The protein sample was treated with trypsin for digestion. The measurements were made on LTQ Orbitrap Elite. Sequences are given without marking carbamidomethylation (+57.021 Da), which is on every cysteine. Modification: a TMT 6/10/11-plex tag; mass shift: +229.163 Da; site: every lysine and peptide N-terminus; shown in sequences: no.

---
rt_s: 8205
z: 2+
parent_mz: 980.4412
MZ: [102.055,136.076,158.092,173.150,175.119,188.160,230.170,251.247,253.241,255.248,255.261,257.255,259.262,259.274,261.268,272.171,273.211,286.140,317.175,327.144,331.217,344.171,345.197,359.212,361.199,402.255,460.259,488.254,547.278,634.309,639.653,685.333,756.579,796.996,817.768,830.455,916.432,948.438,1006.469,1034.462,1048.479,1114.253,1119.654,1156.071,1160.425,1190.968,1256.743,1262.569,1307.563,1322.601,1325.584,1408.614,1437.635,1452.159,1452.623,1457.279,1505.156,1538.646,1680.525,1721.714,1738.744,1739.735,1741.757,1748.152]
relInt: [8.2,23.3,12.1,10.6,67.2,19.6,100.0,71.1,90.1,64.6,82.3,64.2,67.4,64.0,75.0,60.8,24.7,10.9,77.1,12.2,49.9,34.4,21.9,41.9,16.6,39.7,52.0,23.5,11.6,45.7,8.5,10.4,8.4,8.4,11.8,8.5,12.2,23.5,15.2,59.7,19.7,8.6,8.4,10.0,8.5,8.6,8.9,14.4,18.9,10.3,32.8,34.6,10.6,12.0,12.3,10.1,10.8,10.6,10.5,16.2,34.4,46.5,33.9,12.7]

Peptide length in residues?
The peptide has 14 residues.

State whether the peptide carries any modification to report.
Yes, it has oxidation on M3.

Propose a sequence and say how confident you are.
EEM(+15.99)GGYGEVESWWR
Match confidence: very high, 99%

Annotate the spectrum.
230.170 -> tag ion | 175.119 -> y1 | 1034.462 -> b8-CH4SO | 460.259 -> a2 | 331.217 -> a1 | 634.309 -> y4 | 359.212 -> b1 | 344.171 -> y2-NH3 | 1325.584 -> y11 | 488.254 -> b2 | 948.438 -> prec-CH4SO 2+ | 136.076 -> imm Y | 1048.479 -> y8 | 361.199 -> y2 | 1262.569 -> b10-CH4SO | 158.092 -> y1-NH3 | 547.278 -> y3 | 286.140 -> GEV internal | 685.333 -> b5-CH4SO | 102.055 -> imm E

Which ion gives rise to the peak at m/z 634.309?
The m/z 634.309 peak is y4, meaning the last 4 residues (SWWR), charge 1+.

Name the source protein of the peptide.
Cytochrome c oxidase subunit 1 (COI, A9X4S6), residues 11 to 24; the same sequence is also encoded elsewhere (other genes: 2).

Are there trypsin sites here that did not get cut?
No.